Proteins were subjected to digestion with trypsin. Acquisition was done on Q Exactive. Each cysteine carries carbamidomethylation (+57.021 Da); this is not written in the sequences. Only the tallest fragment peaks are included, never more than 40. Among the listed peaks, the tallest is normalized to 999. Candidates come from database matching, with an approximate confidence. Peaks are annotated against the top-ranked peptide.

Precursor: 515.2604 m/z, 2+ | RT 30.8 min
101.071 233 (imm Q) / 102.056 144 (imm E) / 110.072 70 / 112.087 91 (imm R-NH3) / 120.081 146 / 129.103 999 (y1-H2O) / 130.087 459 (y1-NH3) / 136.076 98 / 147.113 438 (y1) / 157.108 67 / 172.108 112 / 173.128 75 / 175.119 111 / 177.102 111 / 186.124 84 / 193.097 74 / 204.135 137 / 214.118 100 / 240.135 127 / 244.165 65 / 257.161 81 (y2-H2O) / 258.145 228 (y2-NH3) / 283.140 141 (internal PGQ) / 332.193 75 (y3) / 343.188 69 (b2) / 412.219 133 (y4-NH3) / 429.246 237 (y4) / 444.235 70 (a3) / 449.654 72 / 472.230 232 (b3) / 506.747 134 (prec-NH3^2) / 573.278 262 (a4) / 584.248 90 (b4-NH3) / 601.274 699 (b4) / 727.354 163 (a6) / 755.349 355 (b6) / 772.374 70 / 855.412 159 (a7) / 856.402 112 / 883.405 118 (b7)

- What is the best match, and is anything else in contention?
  {"RWEEPGQK": 0.99}